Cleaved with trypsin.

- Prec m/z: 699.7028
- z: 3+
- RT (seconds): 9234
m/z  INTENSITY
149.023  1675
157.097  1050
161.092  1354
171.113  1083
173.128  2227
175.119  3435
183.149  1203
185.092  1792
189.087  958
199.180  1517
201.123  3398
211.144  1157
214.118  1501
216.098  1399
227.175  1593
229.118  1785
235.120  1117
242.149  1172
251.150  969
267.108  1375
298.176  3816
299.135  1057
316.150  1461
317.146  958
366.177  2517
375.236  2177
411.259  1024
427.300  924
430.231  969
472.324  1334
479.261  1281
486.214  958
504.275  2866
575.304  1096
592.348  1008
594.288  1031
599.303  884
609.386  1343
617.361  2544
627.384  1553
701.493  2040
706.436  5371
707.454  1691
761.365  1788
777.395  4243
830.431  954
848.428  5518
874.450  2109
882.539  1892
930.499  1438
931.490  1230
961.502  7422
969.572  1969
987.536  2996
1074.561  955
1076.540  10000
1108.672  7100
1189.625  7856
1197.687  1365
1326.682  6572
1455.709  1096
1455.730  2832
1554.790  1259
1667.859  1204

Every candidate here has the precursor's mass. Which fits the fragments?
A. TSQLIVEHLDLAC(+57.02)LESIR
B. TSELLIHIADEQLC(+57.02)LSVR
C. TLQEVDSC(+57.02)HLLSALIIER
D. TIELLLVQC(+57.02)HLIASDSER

Answer: A
Matched b and y ion counts: 16 for A, 3 for B, 1 for C and 2 for D.

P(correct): 99%
Interpreted peaks:
y9: 1076.540
y10: 1189.625
y8: 961.502
y11: 1326.682
y7: 848.428
y6: 777.395
y1: 175.119
int. SI: 201.123
y4: 504.275
y12: 1455.730
y5: 617.361
int. VEH: 366.177
int. SI-CO: 173.128
y3: 375.236
int. VE: 229.118
int. LI: 227.175
int. LI-CO: 199.180
int. SQ: 216.098
int. EH: 267.108
a2: 161.092
int. IVEH: 479.261
y13: 1554.790
y14: 1667.859
int. QL: 242.149
b3-H2O: 299.135
int. HL: 251.150
b4: 430.231
b3: 317.146
b2: 189.087
y7-H2O: 830.431